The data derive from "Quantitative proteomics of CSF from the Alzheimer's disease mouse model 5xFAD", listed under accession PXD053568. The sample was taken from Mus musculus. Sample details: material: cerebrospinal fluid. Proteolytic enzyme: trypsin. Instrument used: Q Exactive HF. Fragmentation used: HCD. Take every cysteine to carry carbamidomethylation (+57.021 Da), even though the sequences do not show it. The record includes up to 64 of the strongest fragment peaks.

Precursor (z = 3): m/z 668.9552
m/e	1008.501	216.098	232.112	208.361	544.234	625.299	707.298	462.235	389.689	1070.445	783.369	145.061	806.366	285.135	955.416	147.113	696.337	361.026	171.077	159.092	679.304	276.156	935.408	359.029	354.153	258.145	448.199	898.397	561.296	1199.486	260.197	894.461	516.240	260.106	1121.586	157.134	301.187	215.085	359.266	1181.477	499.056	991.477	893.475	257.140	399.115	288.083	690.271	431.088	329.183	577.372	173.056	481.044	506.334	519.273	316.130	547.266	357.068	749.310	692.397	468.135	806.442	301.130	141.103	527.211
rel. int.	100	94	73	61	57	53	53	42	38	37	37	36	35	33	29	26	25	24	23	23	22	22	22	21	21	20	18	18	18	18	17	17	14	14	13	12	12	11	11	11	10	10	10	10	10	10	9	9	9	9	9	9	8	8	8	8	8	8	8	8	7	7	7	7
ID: CVFHYVEN(deam)GDSAYWEK
Certainty: 99%
Error: +3.9 ppm | Explained intensity: 57% | Cleavages seen: 13 of 15 | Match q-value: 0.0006 | Precursor neutral mass: 2003.844 Da | Order taken from the database: C1-V2, F3-H4
Peak assignments: int. N(deam)G-CO = 145.06, y1 = 147.11, immonium W = 159.09, int. N(deam)G = 173.06, a2 = 232.11, int. FH-CO = 257.14, y2-H2O = 258.15, b2 = 260.11, y2 = 276.16, int. FH = 285.14, int. N(deam)GD = 288.08, int. HY = 301.13, int. WE = 316.13, b5++ = 354.15, int. FHY = 448.20, y3 = 462.24, a4 = 516.24, y9-NH3++ = 527.21, b4 = 544.23, int. VFHY = 547.27, y4 = 625.30, y5-NH3 = 679.30, y5 = 696.34, b5 = 707.30, y6 = 783.37, b6 = 806.37, y7 = 898.40, b7 = 935.41, y8 = 955.42, y9 = 1070.45, y10-H2O = 1181.48, y10 = 1199.49